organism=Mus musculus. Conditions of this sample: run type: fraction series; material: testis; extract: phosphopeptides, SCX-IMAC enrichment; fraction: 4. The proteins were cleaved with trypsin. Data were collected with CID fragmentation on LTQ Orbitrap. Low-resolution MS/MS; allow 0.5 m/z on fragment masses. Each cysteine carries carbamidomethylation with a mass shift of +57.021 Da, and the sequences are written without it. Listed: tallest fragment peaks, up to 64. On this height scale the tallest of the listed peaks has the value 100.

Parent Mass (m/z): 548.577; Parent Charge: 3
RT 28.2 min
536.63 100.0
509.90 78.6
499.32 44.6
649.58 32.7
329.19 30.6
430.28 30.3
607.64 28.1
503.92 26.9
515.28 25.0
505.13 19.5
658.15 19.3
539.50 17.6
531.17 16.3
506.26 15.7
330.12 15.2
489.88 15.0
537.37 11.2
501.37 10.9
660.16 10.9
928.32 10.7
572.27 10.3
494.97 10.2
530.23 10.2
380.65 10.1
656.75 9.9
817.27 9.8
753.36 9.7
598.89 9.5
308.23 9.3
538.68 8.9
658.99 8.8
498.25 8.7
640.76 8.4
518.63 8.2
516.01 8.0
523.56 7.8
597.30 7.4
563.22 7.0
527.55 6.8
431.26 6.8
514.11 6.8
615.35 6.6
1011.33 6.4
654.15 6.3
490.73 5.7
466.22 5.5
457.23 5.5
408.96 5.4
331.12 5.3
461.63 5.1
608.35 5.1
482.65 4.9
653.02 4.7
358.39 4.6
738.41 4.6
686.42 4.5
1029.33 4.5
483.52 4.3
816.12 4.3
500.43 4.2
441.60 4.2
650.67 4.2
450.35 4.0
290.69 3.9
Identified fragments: [(329.19, "y3 +PGR"), (430.28, "y4 +T"), (501.37, "y5 +A"), (615.35, "y6 +N"), (660.16, "y12(2+)"), (928.32, "b8"), (1029.33, "b9 +T"), (515.28, "b9(2+)"), (572.27, "b10(2+) +N"), (607.64, "b11(2+) +A"), (597.30, "y6-H2O"), (466.22, "b9-H3PO4(2+)"), (523.56, "b10-H3PO4(2+)"), (598.89, "b11-H2O(2+)"), (649.58, "b12-H2O(2+)"), (686.42, "b14-H3PO4(2+)"), (308.23, "y6(2+) or b3-H2O"), (658.15, "b13-H3PO4(2+) or b12(2+)"), (431.26, "y4+i")]
Peptide: S[Phospho]GTT[Phospho]PKPVTNATPGR (45%); else SGT[Phospho]T[Phospho]PKPVTNATPGR (40%); else S[Phospho]GT[Phospho]TPKPVTNATPGR (10%)
The doubt is over which residue is modified.
Measured neutral mass: 1642.709 Da